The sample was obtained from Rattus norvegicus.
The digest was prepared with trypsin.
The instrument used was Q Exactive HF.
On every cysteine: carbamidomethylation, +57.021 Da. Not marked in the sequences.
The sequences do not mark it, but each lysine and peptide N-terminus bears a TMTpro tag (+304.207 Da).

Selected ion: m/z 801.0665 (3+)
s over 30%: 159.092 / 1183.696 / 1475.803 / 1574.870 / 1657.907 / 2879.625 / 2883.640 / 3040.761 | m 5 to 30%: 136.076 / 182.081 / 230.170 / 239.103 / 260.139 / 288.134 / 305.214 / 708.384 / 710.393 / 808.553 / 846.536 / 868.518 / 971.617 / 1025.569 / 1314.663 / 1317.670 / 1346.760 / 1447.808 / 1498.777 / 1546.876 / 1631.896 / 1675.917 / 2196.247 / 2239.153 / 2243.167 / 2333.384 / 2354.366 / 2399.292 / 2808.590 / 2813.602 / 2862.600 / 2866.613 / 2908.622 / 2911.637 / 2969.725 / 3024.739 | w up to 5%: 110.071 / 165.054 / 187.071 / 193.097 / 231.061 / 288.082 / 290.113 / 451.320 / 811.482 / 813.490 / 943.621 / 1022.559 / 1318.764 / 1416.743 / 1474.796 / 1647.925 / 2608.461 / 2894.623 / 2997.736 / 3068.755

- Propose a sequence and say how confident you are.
  AKYPDYEVTWADDGY
Confidence: 0.99

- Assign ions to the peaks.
  * 1475.803 = b7+
* 1183.696 = b5+
* 1657.907 = b9-H2O+
* 1574.870 = b8+
* 159.092 = immonium W
* 1675.917 = b9+
* 1346.760 = b6+
* 971.617 = b3+
* 136.076 = immonium Y
* 1447.808 = a7+
* 182.081 = y1+
* 239.103 = y2+
* 1546.876 = a8+
* 808.553 = b2+
* 288.134 = int(TW)
* 305.214 = tag ion
* 260.139 = int(TW-CO)
* 1318.764 = a6+
* 231.061 = int(DD)
* 1647.925 = a9+
* 288.082 = int(DDG)
* 187.071 = int(AD)
* 943.621 = a3+

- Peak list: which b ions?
  b2, b3, b5, b6, b7, b8 and b9.